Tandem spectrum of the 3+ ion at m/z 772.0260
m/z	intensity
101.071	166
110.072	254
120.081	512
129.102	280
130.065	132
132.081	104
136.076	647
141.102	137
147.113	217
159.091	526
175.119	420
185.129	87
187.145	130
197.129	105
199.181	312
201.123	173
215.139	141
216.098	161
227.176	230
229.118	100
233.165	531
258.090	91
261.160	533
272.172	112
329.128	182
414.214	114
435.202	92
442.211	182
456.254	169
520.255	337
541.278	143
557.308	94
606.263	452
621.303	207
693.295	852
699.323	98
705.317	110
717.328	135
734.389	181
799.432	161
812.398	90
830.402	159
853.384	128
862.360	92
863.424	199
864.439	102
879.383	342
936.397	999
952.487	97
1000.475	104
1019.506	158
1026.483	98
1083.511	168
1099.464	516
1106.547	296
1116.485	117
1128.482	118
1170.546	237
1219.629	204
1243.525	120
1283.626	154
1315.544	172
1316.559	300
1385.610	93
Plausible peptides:
#1 LTSSPC[+57.0215]ALVASQYGWSGNMER 99%
Elemental formula: C98H152N28O33S2
Calculated mass: 2313.0518 Da
Intensity explained: 47%
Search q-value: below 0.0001
Protein: Histidine kinase/HSP90-like ATPase domain-containing protein (DPMN_005153, A0A9D4MS56)
Location: 640-660
Measured neutral mass: 2313.056 Da
Explained peaks:
mz,ion
175.119,y1
435.202,y3
606.263,y5
693.295,y6
879.383,y7
936.397,y8
1099.464,y9
1385.610,y12
215.139,b2
717.328,b7
830.402,b8
862.360,y7-17
197.129,b2-18
699.323,b7-18
812.398,b8-18
187.145,a2
185.129,int(AL)
216.098,int(SQ)
258.090,int(PC[+57.0215])
329.128,int(PC[+57.0215]A)
442.211,int(PC[+57.0215]AL)
541.278,int(PC[+57.0215]ALV)
101.071,imm(Q)
136.076,imm(Y)
159.091,imm(W)

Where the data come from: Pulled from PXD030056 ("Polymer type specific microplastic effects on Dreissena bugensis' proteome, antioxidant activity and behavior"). Species sampled: Dreissena rostriformis bugensis. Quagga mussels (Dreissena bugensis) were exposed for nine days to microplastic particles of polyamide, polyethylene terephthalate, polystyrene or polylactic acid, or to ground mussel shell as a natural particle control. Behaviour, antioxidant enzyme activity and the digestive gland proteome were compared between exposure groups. The sample: material: digestive gland. Enzymatic digestion was performed using trypsin. Spectra from Q Exactive HF-X.